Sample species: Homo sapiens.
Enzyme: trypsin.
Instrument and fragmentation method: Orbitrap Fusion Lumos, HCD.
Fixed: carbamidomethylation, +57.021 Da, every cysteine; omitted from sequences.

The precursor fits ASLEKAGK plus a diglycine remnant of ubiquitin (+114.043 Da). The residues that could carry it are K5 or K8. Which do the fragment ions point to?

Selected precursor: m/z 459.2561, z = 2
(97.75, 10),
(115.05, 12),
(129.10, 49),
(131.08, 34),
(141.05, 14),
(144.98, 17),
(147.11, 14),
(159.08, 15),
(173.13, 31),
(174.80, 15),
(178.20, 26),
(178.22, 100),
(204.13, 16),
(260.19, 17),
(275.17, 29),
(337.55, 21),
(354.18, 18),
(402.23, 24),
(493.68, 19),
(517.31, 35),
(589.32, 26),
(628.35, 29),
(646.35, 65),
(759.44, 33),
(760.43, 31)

Modified at K5: ASLEK[GG]AGK. There is a fit between y1 at 147.11, y2 at 204.13 and y3 at 275.17 and K5, and none between y1 at 147.11, y2 at 204.13 and y3 at 275.17 and K8.

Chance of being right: 99%
Interpreted peaks: [(129.10, "y1-H2O"), (131.08, "a2"), (147.11, "y1"), (159.08, "b2"), (204.13, "y2"), (275.17, "y3"), (517.31, "y4"), (646.35, "y5"), (759.44, "y6")]